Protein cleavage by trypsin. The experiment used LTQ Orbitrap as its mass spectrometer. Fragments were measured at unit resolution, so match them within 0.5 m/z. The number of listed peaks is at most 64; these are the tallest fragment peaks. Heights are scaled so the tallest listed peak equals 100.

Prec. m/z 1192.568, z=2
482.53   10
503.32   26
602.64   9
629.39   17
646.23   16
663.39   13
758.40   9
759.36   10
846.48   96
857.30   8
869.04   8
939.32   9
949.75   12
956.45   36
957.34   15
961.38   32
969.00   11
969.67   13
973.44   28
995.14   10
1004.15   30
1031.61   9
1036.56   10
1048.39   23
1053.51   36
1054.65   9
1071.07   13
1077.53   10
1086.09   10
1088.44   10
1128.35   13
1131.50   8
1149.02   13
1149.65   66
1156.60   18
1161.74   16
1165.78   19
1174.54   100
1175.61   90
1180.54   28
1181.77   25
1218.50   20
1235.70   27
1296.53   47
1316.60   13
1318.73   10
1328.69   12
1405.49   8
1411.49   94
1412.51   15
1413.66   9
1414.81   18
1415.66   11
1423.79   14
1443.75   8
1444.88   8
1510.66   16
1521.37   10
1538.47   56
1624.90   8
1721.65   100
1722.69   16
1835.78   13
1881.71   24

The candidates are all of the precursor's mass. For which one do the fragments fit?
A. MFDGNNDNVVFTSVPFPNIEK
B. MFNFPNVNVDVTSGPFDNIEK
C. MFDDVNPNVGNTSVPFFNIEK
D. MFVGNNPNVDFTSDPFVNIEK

Choose D, MFVGNNPNVDFTSDPFVNIEK.

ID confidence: confident, 99%
Fragment assignments: 503.32 y4, 846.48 y7, 961.38 y8, 1048.39 y9, 1149.65 y10, 1296.53 y11, 1411.49 y12, 1510.66 y13, 1624.90 y14, 1721.65 y15, 1835.78 y16, 1004.15 y18++, 1053.51 y19++, 663.39 b6, 973.44 b9, 1088.44 b10, 1538.47 b14, 1881.71 b17, 1131.50 y10-H2O, 646.23 b6-NH3, 857.30 b8-NH3, 956.45 b9-NH3, 1218.50 b11-NH3, 1405.49 b13-H2O, 957.34 b9-NH3 isotope, 1412.51 y12 isotope, 1722.69 y15 isotope